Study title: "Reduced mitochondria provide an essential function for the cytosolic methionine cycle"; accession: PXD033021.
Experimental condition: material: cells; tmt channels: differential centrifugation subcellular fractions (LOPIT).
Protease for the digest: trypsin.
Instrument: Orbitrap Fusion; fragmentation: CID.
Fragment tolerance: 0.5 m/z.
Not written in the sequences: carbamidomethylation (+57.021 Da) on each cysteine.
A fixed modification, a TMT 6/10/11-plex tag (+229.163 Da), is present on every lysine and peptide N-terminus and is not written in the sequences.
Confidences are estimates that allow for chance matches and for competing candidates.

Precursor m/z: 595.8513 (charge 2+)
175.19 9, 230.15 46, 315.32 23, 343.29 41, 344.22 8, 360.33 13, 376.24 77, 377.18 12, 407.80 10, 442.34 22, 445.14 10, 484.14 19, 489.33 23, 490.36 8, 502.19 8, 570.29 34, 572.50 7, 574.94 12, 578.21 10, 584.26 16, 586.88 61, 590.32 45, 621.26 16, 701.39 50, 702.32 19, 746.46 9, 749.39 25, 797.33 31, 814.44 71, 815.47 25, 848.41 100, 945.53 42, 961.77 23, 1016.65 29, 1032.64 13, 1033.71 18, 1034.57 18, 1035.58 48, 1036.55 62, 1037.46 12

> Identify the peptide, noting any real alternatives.
IVQMIMAR
Assignment confidence: firm
Runners-up: -

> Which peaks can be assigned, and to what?
175.19: y1 +R | 377.18: y3 +MA | 621.26: y5 +MI | 749.39: y6 +Q | 848.41: y7 +V | 343.29: b1 +I | 442.34: b2 +V | 570.29: b3 +Q | 701.39: b4 +M | 814.44: b5 +I | 945.53: b6 +M | 1016.65: b7 +A | 315.32: a1 | 586.88: prec-H2O²⁺ | 702.32: b4 13C | 815.47: b5 13C

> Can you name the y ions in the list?
y1, y3, y5, y6 and y7.

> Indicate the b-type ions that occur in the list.
b1, b2, b3, b4, b5, b6 and b7.

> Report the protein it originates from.
ATP-dependent RNA helicase DOB1 (PAPYR_3085, A0ABQ8UNS2), residues 332 to 339.